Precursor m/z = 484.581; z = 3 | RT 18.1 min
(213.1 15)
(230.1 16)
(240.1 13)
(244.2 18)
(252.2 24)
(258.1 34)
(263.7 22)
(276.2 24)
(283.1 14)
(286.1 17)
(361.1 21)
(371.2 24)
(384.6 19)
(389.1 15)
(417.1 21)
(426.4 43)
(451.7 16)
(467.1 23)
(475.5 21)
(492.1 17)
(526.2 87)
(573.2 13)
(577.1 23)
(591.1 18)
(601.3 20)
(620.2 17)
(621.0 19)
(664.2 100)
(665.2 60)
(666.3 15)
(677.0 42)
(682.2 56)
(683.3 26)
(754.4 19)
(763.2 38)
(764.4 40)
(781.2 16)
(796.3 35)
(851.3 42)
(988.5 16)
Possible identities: {"VLNHHPYVSEEK": "confident, 99%"}
Modifications: none
Chemical formula: C65H98N18O20
Monoisotopic mass: 1450.7205 Da
Intensity explained: 27%
Bond coverage: 8 of 11
Taxon: Bacillus subtilis
What each peak is: 276.2 -> y_2, 492.1 -> y_4, 591.1 -> y_5, 754.4 -> y_6, 851.3 -> y_7, 426.4 -> y_7 2+, 988.5 -> y_8, 620.2 -> y_10 2+, 677.0 -> y_11 2+, 451.7 -> y_11 3+, 213.1 -> b_2, 601.3 -> b_5, 573.2 -> y_5-H2O or a_5

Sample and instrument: Sample: Bacillus subtilis subsp. subtilis NCIB 3610 = ATCC 6051 = DSM 10. Sample details: strain: NCIB 3610; material: pellicle biofilm cells; time: 32 h. The proteins had been digested by trypsin. Peptides were fragmented with HCD. Fragment m/z values are accurate only to about 0.5.